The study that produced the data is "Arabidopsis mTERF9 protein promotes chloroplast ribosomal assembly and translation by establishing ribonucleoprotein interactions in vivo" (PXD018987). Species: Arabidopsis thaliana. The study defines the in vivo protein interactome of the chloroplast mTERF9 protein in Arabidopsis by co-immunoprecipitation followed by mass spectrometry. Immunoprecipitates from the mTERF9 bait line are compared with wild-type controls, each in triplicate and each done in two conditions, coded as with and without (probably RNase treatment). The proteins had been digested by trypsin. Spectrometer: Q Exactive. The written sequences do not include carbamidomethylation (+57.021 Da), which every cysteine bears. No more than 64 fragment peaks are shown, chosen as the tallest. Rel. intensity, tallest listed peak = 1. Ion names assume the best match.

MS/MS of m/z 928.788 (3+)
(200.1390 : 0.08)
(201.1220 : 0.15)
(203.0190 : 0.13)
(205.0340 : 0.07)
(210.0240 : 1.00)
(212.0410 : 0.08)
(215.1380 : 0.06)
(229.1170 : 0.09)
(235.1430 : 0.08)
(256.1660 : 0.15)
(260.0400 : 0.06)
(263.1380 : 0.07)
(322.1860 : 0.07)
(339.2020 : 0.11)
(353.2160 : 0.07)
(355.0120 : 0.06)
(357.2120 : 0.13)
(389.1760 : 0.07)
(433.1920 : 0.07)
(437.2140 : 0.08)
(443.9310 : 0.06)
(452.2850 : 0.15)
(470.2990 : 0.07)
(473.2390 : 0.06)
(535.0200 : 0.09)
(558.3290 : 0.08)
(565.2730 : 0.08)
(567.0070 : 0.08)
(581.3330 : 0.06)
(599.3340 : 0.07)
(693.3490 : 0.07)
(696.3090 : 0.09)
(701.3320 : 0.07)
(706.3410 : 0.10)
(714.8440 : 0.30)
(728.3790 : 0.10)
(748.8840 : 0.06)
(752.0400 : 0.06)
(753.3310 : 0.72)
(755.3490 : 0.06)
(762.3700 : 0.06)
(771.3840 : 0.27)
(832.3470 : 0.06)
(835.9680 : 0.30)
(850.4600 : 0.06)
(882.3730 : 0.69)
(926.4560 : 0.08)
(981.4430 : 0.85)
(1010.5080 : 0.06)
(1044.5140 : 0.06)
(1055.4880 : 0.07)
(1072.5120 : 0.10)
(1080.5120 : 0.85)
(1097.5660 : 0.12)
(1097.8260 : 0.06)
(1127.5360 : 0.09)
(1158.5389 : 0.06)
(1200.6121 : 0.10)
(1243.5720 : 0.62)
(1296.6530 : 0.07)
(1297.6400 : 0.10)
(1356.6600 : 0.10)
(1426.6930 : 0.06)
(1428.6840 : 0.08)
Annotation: 437.2140: y3 +FDR, 565.2730: y4 +Q, 696.3090: y5 +M, 753.3310: y6 +G, 882.3730: y7 +E, 981.4430: y8 +V, 1080.5120: y9 +V, 1243.5720: y10 +Y, 1356.6600: y11 +L, 256.1660: b3 +GVV, 357.2120: b4 +T, 470.2990: b5 +L, 599.3340: b6 +E, 728.3790: b7 +E, 1200.6121: b12, 1428.6840: b14 +NN, 714.8440: b14 2+, 771.3840: b15 2+ +L, 339.2020: b4-H2O, 452.2850: b5-H2O, 581.3330: b6-H2O, 1296.6530: b13-H2O, 1297.6400: b13-NH3, 706.3410: b14-NH3 2+, 201.1220: int(VT), 215.1380: int(TL), 229.1170: int(VE), 235.1430: int(YV-CO), 263.1380: int(YV)
Proposed peptide: GVVTLEEGKSAENNLYVVEGMQFDR
Estimated confidence: secure
PTMs: none
Molecular formula: C120H190N32O42S
Monoisotopic mass: 2783.3436 Da
Intensity explained: 63%
Cleavages seen: 15 of 24
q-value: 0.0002
Precursor neutral mass: 2783.342 Da
Order taken from the database: G1-V3, G8-E12, F23-R25